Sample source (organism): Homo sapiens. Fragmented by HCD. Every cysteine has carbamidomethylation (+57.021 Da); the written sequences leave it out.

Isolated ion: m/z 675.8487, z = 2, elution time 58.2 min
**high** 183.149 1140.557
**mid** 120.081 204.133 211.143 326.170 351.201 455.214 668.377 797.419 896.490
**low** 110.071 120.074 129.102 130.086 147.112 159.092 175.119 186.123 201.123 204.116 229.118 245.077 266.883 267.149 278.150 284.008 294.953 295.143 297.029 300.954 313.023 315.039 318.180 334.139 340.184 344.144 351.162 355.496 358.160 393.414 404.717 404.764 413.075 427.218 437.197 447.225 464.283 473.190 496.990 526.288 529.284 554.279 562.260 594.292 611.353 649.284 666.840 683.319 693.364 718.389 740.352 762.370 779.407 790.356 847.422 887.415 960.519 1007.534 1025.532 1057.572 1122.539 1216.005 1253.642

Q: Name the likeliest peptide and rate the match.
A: PIDEVQ[Deamidated]GFLFGK (prob. 0.99)

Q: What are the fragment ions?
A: 120.081 [immonium F] | 129.102 [y1-H2O+] | 130.086 [y1-NH3+] | 147.112 [y1+] | 183.149 [a2+] | 186.123 [y2-H2O+] | 201.123 [int. ID-CO] | 204.133 [y2+] | 211.143 [b2+] | 229.118 [int. ID] | 245.077 [int. DE] | 318.180 [int. GFL] | 326.170 [b3+] | 334.139 [int. Q[Deamidated]GF] | 344.144 [int. DEV] | 351.201 [y3+] | 358.160 [int. IDE] | 427.218 [a4+] | 437.197 [b4-H2O+] | 447.225 [int. Q[Deamidated]GFL] | 455.214 [b4+] | 464.283 [y4+] | 473.190 [int. DEVQ[Deamidated]] | 526.288 [a5+] | 554.279 [b5+] | 562.260 [y10-NH3++] | 611.353 [y5+] | 666.840 [p-H2O++] | 668.377 [y6+] | 683.319 [b6+] | 740.352 [b7+] | 797.419 [y7+] | 887.415 [b8+] | 896.490 [y8+] | 1025.532 [y9+] | 1122.539 [y10-H2O+] | 1140.557 [y10+] | 1253.642 [y11+]